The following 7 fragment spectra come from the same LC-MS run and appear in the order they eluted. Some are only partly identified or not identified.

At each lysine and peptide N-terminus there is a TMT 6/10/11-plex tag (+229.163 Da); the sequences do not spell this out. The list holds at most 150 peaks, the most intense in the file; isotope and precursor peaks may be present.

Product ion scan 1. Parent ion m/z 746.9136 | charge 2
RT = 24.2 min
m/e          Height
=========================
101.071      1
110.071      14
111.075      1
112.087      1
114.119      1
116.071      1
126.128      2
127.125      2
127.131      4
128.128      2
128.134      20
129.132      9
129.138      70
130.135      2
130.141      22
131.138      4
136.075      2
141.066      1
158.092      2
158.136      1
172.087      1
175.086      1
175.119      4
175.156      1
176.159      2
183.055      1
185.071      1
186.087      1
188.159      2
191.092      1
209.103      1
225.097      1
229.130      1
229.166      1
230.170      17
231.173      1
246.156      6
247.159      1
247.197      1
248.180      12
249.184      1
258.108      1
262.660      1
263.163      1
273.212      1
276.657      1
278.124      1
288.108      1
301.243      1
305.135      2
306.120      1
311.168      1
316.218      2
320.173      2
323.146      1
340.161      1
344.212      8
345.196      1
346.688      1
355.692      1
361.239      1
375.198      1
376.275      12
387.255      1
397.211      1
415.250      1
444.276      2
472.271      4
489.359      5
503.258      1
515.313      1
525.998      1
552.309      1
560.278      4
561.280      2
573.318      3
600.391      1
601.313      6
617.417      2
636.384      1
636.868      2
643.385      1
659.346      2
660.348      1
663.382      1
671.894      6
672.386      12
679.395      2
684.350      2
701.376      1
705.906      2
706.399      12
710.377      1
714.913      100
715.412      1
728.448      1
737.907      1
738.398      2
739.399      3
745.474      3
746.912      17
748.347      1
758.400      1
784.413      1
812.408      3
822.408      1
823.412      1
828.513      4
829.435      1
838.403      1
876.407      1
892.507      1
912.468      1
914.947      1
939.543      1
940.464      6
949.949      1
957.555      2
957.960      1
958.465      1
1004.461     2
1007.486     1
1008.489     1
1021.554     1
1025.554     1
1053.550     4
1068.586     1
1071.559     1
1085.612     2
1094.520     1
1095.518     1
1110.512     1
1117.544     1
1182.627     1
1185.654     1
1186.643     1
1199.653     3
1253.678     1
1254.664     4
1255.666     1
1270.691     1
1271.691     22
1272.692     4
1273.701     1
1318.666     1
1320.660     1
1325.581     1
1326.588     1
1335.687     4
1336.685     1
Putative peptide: NQEM[+15.9949]QQIK, 85%
Modified residues: oxidation on M4
Formula: C57[13C]8H111N15[15N]2O20S
Bonds covered: 6 of 7
Protein: HP12 protein homolog, putative (PF3D7_1432800, Q8ILD4)
Fragment assignments: parent-CH4SO^2+ (714.91), reporter (129.14), reporter (130.14), reporter (128.13), intact tag (230.17), parent^2+ (746.91), y1 (376.28), reporter (129.13), b1 (344.21), b3 (601.31), b6-CH4SO (940.46), y2 (489.36), y5-CH4SO (828.51), reporter (131.14), b7-CH4SO (1053.55), b2 (472.27), reporter (127.13), a3 (573.32), b5-CH4SO (812.41), y3 (617.42), a1 (316.22), y6-CH4SO (957.56), a2 (444.28), parent-NH3^2+ (738.40), y7-CH4SO (1085.61), b4-CH4SO (684.35), reporter (127.13), reporter (126.13), reporter (128.13), reporter (130.14), b6 (1004.46), y4-NH3 (728.45), b7 (1117.54), imm. Q (101.07), y3-NH3 (600.39), b5 (876.41), parent-H2O^2+ (737.91), parent-CH4SO^2+ iso1 (715.41), y5 (892.51), intact tag iso1 (231.17), y6 (1021.55)

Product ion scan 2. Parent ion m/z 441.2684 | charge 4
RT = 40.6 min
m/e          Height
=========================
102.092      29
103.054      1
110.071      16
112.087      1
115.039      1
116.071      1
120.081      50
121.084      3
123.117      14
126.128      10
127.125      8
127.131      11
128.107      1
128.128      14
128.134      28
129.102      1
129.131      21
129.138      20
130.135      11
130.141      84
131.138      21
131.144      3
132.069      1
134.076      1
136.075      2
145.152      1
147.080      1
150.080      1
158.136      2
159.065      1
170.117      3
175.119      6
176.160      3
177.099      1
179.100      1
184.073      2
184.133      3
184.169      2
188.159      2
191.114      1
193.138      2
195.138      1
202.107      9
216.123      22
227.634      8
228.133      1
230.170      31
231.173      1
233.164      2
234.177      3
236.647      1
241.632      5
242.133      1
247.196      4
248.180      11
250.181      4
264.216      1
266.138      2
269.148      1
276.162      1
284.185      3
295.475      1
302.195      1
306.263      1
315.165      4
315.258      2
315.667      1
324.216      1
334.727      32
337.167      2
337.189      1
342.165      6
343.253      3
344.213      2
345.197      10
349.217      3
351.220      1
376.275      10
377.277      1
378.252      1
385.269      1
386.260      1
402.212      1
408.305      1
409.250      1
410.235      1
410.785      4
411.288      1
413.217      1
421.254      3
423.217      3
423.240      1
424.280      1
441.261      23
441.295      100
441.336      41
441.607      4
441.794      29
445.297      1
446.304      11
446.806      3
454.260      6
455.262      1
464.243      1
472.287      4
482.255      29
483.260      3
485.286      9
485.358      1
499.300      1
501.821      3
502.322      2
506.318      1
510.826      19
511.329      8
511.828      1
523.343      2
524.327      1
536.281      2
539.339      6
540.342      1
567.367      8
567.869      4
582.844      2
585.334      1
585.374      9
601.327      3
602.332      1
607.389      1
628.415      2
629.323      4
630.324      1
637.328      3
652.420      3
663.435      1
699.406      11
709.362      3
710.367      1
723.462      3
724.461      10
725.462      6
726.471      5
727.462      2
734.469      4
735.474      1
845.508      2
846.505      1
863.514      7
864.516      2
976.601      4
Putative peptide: DHFIEASKK, 95%
Modified residues: only the fixed ones
Formula: C72[13C]12H135N16[15N]3O21
Bonds covered: 7 of 8
Fragment assignments: reporter (130.14), imm. F (120.08), intact tag (230.17), b2 (482.26), reporter (128.13), reporter (129.13), reporter (131.14), reporter (129.14), y5^2+ (510.83), imm. H (110.07), reporter (128.13), y4^2+ (446.30), reporter (127.13), reporter (130.14), reporter (126.13), y1 (376.28), b1 (345.20), y6^2+ (567.37), reporter (127.13), y5^2+ iso1 (511.33), a2 (454.26), b2^2+ (241.63), y3^2+ (410.79), y6^2+ iso1 (567.87), b3^2+ (315.17), b3 (629.32), imm. F iso1 (121.08), b2 iso1 (483.26), reporter (131.14), y5-H2O^2+ (501.82), y6^4+ (284.19), y4^2+ iso1 (446.81), a3 (601.33), y5-H2O^2+ iso1 (502.32), b3 iso1 (630.32), b2-H2O (464.24), b2^2+ iso1 (242.13), a2 iso1 (455.26), a3 iso1 (602.33), y5^2+ iso2 (511.83), y3^2+ iso1 (411.29), y1 iso1 (377.28), intact tag iso1 (231.17), b3^2+ iso1 (315.67)

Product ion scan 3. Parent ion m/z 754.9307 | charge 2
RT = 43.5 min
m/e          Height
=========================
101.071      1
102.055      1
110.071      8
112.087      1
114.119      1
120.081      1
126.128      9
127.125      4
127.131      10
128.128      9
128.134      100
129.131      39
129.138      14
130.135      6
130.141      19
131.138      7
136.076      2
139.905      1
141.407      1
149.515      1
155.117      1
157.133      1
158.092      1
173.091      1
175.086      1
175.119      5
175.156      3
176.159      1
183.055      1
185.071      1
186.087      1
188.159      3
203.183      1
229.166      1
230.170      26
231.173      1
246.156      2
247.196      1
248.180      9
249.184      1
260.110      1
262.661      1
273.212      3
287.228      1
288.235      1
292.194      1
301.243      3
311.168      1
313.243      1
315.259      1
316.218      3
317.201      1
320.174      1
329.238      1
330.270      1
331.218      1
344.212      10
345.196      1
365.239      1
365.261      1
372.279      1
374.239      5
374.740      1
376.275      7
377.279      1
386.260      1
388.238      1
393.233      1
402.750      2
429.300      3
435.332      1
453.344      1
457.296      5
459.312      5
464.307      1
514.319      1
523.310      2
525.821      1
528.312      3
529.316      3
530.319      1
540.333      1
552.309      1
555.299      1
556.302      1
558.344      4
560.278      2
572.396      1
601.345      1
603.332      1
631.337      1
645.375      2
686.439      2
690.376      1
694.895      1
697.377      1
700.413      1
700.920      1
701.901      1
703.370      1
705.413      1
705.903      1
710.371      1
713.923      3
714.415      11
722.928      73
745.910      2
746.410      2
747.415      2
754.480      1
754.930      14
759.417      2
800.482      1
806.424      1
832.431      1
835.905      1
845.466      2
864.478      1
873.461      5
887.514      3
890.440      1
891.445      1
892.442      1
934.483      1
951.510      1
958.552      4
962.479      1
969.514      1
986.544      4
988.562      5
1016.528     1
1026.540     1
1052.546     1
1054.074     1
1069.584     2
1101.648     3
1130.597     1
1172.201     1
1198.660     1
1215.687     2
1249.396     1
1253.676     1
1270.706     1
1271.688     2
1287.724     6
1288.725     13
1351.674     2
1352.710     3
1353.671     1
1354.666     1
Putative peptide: NLTSNNIM[+15.9949]K, 95%
Modified residues: oxidation on M8
Formula: C58[13C]8H115N15[15N]2O20S
Bonds covered: 8 of 8
Fragment assignments: reporter (128.13), parent-CH4SO^2+ (722.93), reporter (129.13), intact tag (230.17), reporter (130.14), parent^2+ (754.93), reporter (129.14), b1 (344.21), reporter (127.13), reporter (128.13), reporter (126.13), y1 (376.28), reporter (131.14), reporter (130.14), b6 (873.46), b2 (457.30), y2-CH4SO (459.31), y7-CH4SO (988.56), a7 (958.55), b7 (986.54), b3 (558.34), reporter (127.13), y6-CH4SO (887.51), a2 (429.30), a1 (316.22), y8-CH4SO (1101.65), b8-CH4SO (1069.58), a6 (845.47), b4 (645.38), b5 (759.42), parent-NH3^2+ (746.41), y4-CH4SO (686.44), y2 (523.31), y5-CH4SO (800.48), y3-CH4SO (572.40), y6 (951.51), y6-NH3 (934.48), b3-H2O (540.33), b7-NH3 (969.51), intact tag iso1 (231.17), y1 iso1 (377.28), y5 (864.48)

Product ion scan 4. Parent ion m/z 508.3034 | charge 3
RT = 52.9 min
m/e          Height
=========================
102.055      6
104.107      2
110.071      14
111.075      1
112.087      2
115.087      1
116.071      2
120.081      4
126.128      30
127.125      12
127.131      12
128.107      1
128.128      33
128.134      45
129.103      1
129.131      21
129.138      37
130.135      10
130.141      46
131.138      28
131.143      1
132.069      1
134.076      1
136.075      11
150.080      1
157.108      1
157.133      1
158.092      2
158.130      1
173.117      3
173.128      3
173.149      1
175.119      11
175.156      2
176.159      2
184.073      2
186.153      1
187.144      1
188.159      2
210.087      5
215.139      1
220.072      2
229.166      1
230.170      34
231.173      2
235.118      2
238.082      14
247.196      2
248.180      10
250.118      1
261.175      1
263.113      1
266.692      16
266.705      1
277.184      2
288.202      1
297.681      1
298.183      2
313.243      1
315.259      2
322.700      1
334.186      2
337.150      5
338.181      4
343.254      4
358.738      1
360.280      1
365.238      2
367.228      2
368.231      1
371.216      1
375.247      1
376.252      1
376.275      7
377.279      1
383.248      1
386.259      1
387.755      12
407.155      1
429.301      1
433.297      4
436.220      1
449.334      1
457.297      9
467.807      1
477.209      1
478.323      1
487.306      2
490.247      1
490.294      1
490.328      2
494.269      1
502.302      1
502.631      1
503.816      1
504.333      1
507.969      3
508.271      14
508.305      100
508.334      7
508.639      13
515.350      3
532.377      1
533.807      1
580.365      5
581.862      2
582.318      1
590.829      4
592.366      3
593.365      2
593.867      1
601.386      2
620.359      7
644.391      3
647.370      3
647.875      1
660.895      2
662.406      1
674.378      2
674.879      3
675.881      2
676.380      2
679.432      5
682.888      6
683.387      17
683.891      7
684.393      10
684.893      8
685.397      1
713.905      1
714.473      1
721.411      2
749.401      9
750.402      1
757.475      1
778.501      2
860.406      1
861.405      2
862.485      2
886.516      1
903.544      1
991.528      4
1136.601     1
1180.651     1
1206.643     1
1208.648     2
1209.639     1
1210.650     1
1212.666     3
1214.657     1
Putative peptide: LNYEIEKR, 90%
Modified residues: only the fixed ones
Formula: C63[13C]8H117N15[15N]2O19
Bonds covered: 7 of 7
Protein: N-alpha-acetyltransferase 15, NatA auxiliary subunit, putative (PF3D7_1244100, Q8I4Y9)
Fragment assignments: parent^3+ (508.31), reporter (130.14), reporter (128.13), reporter (129.14), intact tag (230.17), reporter (128.13), reporter (126.13), reporter (131.14), reporter (129.13), y2^2+ (266.69), parent^3+ iso1 (508.64), reporter (127.13), reporter (127.13), y4^2+ (387.76), y1 (175.12), imm. Y (136.08), reporter (130.14), b4 (749.40), b2 (457.30), b3 (620.36), imm. E (102.06), b1 (343.25), y7^2+ (590.83), b6 (991.53), a3 (592.37), y3-NH3 (644.39), y2-NH3 (515.35), a4 (721.41), a3 iso1 (593.37), intact tag iso1 (231.17), b5 (862.49), y1-NH3 (158.09), a1 (315.26), imm. R-NH3 (112.09), y4-NH3 (757.48), y6^2+ (533.81), b4 iso1 (750.40), y2 (532.38), reporter (131.14), a2 (429.30), y7-NH3^2+ (582.32), y1-H2O (157.11), y3-NH3^2+ (322.70), parent-H2O^3+ (502.30), y7 (1180.65), y5 (903.54), internal-NYE (407.16), y5-NH3 (886.52)

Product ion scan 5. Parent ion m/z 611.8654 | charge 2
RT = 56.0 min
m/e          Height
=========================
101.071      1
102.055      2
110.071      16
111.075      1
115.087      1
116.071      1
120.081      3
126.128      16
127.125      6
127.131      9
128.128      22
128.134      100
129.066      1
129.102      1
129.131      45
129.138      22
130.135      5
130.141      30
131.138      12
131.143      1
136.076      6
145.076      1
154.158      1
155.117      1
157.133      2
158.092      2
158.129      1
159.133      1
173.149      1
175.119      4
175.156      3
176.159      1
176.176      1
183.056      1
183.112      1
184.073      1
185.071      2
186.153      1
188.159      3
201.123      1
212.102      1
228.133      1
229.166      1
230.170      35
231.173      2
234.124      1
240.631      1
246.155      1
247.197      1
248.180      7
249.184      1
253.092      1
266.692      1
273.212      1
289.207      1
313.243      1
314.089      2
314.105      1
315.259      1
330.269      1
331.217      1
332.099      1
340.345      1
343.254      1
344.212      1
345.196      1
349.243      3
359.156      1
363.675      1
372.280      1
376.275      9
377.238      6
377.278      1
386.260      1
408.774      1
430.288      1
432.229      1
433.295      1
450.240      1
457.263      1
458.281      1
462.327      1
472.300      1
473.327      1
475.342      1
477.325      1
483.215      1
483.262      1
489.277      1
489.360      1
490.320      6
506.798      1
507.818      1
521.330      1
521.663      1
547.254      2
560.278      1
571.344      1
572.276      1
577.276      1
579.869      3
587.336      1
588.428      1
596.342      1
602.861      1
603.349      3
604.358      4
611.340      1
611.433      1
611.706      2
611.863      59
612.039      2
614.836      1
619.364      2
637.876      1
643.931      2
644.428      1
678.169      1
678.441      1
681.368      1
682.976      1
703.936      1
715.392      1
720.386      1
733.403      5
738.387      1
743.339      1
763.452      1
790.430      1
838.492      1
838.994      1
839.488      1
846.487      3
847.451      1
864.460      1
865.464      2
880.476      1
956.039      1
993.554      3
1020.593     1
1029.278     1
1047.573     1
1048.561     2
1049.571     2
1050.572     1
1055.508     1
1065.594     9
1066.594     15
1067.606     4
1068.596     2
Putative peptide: FLENGGK, 75%
Fragment assignments: reporter (128.13), parent^2+ (611.86), reporter (129.13), intact tag (230.17), reporter (130.14), reporter (128.13), reporter (129.14), reporter (126.13), reporter (131.14), reporter (127.13), y1 (376.28), b2 (490.32), reporter (127.13), b1 (377.24), b4 (733.40), reporter (130.14), y4 (604.36), y6 (846.49), parent-NH3^2+ (603.35), a1 (349.24), imm. F (120.08), intact tag iso1 (231.17), b3 (619.36), imm. E (102.06), b6 (847.45), y1 iso1 (377.28), y2 (433.30), b4-H2O (715.39), reporter (131.14), a2 (462.33), parent-H2O^2+ (602.86), y4-NH3 (587.34), b5 (790.43)

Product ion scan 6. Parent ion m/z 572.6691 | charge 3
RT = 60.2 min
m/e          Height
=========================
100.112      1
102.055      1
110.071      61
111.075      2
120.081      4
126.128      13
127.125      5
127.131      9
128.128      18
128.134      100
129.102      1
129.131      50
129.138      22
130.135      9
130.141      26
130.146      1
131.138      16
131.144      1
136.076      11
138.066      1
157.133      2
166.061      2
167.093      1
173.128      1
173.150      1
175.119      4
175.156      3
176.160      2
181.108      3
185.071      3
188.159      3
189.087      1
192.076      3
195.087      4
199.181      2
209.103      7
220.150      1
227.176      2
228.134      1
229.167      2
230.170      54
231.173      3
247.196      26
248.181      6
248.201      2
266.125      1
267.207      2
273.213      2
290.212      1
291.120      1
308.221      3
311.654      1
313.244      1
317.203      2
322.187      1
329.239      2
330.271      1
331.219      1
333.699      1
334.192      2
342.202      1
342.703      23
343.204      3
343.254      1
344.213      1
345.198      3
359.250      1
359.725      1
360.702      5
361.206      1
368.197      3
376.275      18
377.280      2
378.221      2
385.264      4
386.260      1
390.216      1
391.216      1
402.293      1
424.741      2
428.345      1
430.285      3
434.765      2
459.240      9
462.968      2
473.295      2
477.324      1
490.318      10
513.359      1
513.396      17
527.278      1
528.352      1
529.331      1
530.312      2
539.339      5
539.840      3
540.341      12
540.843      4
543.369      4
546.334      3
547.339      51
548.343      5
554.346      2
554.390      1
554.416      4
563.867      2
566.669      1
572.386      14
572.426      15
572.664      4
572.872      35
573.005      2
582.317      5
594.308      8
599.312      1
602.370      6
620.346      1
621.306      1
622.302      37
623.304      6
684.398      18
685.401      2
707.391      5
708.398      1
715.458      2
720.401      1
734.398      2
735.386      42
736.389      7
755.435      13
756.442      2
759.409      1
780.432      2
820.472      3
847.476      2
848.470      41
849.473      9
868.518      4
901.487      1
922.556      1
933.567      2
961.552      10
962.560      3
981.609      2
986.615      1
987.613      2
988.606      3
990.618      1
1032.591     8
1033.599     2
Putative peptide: DNYILIAHGNK, 99%
Modified residues: only the fixed ones
Formula: C72[13C]8H128N18[15N]2O21
Bonds covered: 10 of 10
Protein: WD repeat-containing protein 70, putative (PF3D7_1033500, Q8IJ73)
Fragment assignments: reporter (128.13), imm. H (110.07), intact tag (230.17), y3 (547.34), reporter (129.13), b4 (735.39), b5 (848.47), b3 (622.30), reporter (130.14), y4^2+ (342.70), reporter (129.14), y4 (684.40), reporter (128.13), y1 (376.28), reporter (131.14), y5 (755.44), reporter (126.13), imm. Y (136.08), y2 (490.32), b6 (961.55), b2 (459.24), reporter (130.14), b5 iso1 (849.47), reporter (127.13), b7 (1032.59), a3 (594.31), internal-AH (209.10), b4 iso1 (736.39), b3 iso1 (623.30), a4 (707.39), reporter (127.13), y3 iso1 (548.34), y8-NH3^2+ (539.34), parent^3+ (572.66), internal-HG (195.09), y6 (868.52), a5 (820.47), intact tag iso1 (231.17), b6 iso1 (962.56), y8-NH3^2+ iso1 (539.84), internal-AH-CO (181.11), y4^2+ iso1 (343.20), b1 (345.20), y5^2+ (378.22), y3-NH3 (530.31), b7 iso1 (1033.60), y4 iso1 (685.40), y7 (981.61), a1 (317.20), y4-NH3^2+ (334.19), y2-NH3 (473.30), internal-IL (227.18), internal-IL-CO (199.18), y5 iso1 (756.44), imm. H iso1 (111.08), y1 iso1 (377.28), y6^2+ (434.77), reporter (131.14), internal-IAH (322.19), y1-NH3 (359.25), internal-AHG (266.13), a4 iso1 (708.40), reporter (130.15), internal-HG-CO (167.09), y3-H2O (529.33)

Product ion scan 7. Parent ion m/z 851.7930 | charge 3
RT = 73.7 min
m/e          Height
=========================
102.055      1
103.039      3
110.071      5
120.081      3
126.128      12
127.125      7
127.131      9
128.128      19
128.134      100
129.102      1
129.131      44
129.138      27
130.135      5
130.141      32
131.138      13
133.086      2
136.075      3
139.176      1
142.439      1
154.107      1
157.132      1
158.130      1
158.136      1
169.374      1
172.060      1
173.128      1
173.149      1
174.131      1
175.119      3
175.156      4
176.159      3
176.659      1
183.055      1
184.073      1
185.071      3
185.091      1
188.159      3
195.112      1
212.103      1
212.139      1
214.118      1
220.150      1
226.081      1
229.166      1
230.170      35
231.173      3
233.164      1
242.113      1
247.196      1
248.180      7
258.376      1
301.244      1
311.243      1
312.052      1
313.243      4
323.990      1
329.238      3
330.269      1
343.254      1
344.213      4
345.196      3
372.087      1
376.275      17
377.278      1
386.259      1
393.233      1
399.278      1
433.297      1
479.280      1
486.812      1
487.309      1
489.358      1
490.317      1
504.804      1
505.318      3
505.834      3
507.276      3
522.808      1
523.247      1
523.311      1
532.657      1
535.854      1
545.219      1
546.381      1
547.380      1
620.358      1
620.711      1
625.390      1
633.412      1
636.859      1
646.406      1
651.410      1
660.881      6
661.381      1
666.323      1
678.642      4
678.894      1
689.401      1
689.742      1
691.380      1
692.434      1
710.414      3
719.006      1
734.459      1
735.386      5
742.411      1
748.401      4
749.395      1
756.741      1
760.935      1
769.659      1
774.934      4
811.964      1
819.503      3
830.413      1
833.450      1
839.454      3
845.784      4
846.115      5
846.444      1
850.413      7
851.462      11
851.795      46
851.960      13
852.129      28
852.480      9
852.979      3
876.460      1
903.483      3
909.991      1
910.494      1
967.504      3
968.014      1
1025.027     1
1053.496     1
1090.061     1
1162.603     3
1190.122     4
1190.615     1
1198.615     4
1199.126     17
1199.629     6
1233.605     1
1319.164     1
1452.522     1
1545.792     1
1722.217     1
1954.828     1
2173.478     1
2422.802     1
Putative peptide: NYIDDIKVEEQGGEEK, 99%
Modified residues: only the fixed ones
Formula: C103[13C]12H184N23[15N]3O38
Bonds covered: 12 of 15
Protein: KIF-binding protein (PF3D7_1326900, C0H5E2)
Fragment assignments: reporter (128.13), parent^3+ (851.80), reporter (129.13), intact tag (230.17), reporter (130.14), parent^3+ iso1 (852.13), reporter (129.14), reporter (128.13), y1 (376.28), reporter (131.14), reporter (126.13), reporter (127.13), reporter (127.13), b7^2+ (660.88), parent-H2O^3+ iso1 (846.12), reporter (130.14), b4 (735.39), b1 (344.21), parent-H2O^3+ (845.78), b9^2+ (774.93), y5 (748.40), imm. Y (136.08), b2 (507.28), y2 (505.32), b10^2+ (839.45), b8^2+ (710.41), intact tag iso1 (231.17), y13^2+ (967.50), b11^2+ (903.48), y12^2+ (909.99), b14^2+ (1025.03), y4 (691.38), y6 (876.46), y9 (1233.61), b3 (620.36), y12^2+ iso1 (910.49), a2 (479.28), y1 iso1 (377.28), imm. E (102.06), y13^2+ iso1 (968.01), parent-H2O^3+ iso2 (846.44), b7^2+ iso1 (661.38), y2-H2O (487.31)

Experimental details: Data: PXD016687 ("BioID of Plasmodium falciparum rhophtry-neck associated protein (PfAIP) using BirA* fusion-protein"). Origin (species): Plasmodium falciparum. Schizont-stage infected erythrocytes purified, lysed; streptavidin pull-down of biotinylated proteins, on-bead trypsin digestion, TMT6plex labelling and pooling; nanoLC C18 (HSS T3), Q Exactive Plus, positive DDA. Sample details: material: schizont-infected erythrocytes; genotype: PfAIP-2xFKBP-GFP with mCherry-FRB-BirA* ligase; extract: streptavidin enrichment of biotinylated proteins; method: TMT labelling, nanoLC-MS/MS Q Exactive Plus, positive DDA; mixed samples: rapalog-treated and untreated. Peptides were produced with trypsin as the protease.